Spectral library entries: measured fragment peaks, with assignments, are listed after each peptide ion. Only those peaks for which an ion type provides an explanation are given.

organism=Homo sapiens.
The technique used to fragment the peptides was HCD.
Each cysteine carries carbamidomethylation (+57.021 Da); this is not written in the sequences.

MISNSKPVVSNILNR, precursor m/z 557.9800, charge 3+
169.135	5	internal PV-CO
175.121	6	y1
197.130	5	internal PV
198.125	7	internal SK-H2O
202.084	13	internal SN
216.136	21	internal SK
217.139	100	a2
245.134	19	b2
289.117	8	internal SNS
289.164	7	y2
314.157	4	b3-H2O
402.249	20	y3
506.307	4	y9++
515.335	9	y4
570.355	4	y10++
629.382	11	y5
705.896	7	y13-NH3++
714.408	40	y13++
716.411	28	y6
770.950	7	y14++
771.449	7	y14++ iso1
815.480	12	y7
914.557	4	y8
994.581	5	y9-NH3
1011.603	83	y9
Estimated probability: 90%